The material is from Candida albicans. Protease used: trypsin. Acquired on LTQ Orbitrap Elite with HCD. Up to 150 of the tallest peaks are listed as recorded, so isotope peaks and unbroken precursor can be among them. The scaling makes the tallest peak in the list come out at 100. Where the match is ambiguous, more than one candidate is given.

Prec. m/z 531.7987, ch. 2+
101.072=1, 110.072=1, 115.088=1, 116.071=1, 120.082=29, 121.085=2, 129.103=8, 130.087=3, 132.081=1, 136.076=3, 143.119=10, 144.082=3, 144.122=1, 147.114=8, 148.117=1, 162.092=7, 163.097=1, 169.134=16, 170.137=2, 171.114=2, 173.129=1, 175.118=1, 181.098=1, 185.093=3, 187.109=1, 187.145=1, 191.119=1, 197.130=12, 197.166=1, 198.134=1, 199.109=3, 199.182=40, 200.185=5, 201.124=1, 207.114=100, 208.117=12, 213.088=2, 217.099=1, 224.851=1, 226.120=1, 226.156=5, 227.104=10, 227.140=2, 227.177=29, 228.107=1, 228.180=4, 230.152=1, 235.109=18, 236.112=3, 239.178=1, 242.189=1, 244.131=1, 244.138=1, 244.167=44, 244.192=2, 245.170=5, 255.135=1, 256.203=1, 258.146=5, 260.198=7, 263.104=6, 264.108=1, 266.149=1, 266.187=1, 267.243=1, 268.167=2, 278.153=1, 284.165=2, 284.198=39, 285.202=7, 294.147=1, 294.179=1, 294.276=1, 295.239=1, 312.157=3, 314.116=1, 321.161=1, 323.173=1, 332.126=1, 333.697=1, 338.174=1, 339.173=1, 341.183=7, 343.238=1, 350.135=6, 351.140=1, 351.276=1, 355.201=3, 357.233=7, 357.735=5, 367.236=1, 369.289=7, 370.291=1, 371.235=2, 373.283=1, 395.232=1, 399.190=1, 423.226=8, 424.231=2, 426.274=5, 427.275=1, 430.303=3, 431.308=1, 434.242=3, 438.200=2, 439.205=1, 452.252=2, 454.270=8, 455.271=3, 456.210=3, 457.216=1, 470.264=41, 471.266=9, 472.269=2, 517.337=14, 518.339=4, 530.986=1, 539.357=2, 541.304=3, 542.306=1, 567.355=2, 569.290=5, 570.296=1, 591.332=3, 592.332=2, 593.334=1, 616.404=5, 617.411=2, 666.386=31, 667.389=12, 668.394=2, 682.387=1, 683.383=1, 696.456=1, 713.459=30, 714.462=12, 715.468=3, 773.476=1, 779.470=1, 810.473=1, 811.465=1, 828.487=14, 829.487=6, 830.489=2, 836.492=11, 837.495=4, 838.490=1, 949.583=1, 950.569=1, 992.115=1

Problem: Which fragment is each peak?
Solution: y1 147.114, y2 260.198, y3 373.283, y4 430.303, y5 517.337, y6 616.404, y7 713.459, y7++ 357.233, y8 828.487, b2 235.109, b3 350.135, y1-H2O 129.103, y1-NH3 130.087, y2-H2O 242.189, y8-H2O 810.473, y8-NH3 811.465, b2-H2O 217.099, b3-H2O 332.126, a2 207.114, VSG-H2O internal 226.120, VSG internal 244.131, SGI internal 258.146, PVS-H2O internal 266.149, PVS internal 284.165, DPV internal 312.157, PVSG internal 341.183, DPVS internal 399.190, PVSGI internal 454.270, PVSGIL internal 567.355, F immonium 120.082, F immonium isotope 121.085, y1 isotope 148.117, a2 isotope 208.117, b2 isotope 236.112, b3 isotope 351.140, y7++ isotope 357.735, y4 isotope 431.308, PVSGI internal isotope 455.271, y5 isotope 518.339, y6 isotope 617.411, y7 isotope 714.462, y7 2nd isotope 715.468, y8 isotope 829.487, y8 2nd isotope 830.489

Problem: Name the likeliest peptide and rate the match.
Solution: SFDPVSGILK
P(correct): 99%
Other possibilities: none
Probably co-isolated: LLGIPVPEPK (2+), giving b2 227.177, y2 244.167, b3 284.198, y4 470.264, y6 666.386, y7 779.470, y8 836.492, y9 949.583